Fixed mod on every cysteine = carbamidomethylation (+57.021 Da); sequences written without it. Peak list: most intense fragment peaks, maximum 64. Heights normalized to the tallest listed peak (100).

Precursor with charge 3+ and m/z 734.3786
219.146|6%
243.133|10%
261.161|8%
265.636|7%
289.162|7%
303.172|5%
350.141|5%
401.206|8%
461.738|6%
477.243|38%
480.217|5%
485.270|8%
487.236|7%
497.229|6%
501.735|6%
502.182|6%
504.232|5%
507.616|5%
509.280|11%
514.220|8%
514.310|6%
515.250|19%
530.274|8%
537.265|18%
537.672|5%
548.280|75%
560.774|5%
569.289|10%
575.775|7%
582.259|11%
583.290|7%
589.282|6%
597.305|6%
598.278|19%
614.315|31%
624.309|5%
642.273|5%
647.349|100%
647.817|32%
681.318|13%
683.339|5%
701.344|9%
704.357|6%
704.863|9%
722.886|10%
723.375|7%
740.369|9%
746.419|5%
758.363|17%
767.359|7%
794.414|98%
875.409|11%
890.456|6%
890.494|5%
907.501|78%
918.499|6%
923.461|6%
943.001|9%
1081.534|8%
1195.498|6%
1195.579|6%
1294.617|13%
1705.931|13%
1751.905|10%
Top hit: SALEGGVSGPPENVLFVATSNR [high, 99%]
Calculated monoisotopic mass: 2200.1124 Da
Bonds covered: 13 of 21
Source protein: ATP-dependent protease subunit (CCNA_02072, A0A0H3C846)
Location: 159-180
Peak assignments:
| m/z | ion |
|---|---|
| 243.133 | internal LE |
| 261.161 | internal LF |
| 265.636 | y5-H2O(2+) |
| 289.162 | y2 |
| 401.206 | b4 |
| 477.243 | y4 |
| 497.229 | b6-H2O |
| 515.250 | b6 |
| 530.274 | y5-H2O |
| 537.265 | internal PPENV |
| 548.280 | y5 |
| 614.315 | b7 |
| 647.349 | y6 |
| 683.339 | b8-H2O |
| 701.344 | b8 |
| 740.369 | b9-H2O |
| 758.363 | b9 |
| 794.414 | y7 |
| 890.456 | y8-NH3 |
| 907.501 | y8 |
| 1081.534 | b12 |
| 1195.579 | b13 |
| 1294.617 | b14 |

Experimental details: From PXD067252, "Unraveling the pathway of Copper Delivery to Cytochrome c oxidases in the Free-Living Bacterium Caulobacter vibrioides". Sample organism: Caulobacter vibrioides NA1000. Sample conditions: strain: NA1000; material: whole cells. The peptides come from proteins digested with trypsin. Note that the instrument was timsTOF Pro.